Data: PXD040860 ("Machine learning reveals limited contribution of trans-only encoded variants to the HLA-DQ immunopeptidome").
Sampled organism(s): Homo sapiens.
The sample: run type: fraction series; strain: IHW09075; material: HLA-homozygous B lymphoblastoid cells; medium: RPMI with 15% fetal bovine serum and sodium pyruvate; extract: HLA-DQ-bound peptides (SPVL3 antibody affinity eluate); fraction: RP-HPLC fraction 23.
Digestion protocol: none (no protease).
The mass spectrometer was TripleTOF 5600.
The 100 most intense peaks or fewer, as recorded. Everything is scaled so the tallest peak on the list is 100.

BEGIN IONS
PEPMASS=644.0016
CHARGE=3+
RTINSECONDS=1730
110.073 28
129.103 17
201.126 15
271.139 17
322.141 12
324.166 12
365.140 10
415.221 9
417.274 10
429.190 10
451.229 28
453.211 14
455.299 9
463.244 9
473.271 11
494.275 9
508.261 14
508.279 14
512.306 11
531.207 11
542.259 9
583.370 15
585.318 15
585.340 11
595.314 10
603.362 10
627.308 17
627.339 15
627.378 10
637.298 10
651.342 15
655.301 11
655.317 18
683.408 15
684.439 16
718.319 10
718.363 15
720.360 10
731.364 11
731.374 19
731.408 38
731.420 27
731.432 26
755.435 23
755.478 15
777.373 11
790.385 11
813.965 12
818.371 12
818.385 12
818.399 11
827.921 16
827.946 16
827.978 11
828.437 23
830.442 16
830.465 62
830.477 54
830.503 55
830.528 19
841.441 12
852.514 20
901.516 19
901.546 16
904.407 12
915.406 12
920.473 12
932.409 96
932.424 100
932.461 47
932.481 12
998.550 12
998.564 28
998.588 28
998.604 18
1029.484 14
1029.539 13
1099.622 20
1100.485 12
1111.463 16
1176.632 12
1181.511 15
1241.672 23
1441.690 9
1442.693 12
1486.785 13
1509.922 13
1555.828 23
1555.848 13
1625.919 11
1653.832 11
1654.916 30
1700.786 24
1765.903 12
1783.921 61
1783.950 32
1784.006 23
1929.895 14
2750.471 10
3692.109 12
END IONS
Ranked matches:
1) DVVHGFYNPAVSRIVEAG: 99%
Modified residues: none
Elemental formula: C87H132N24O26
Source protein: Calcium-transporting ATPase type 2C member 1 (ATP2C1, P98194)
Species: Homo sapiens
Measured neutral mass: 1928.983 Da
Peak annotations:
imm H: 110.073
b4: 451.229
b5: 508.261
b10-NH3 2+: 542.259
y6-NH3: 627.339
b6-H2O: 637.298
b6: 655.317
y14-H2O 2+: 731.374
y7: 731.408
a7: 790.385
b7: 818.385
b15 2+: 827.946
b15 2+ isotope: 828.437
y8: 830.477
y9: 901.516
b8-NH3: 915.406
b8: 932.424
y10: 998.564
b9: 1029.484
b10: 1100.485
b13: 1442.693
b14: 1555.828
b15: 1654.916
b16-H2O: 1765.903
b16: 1783.921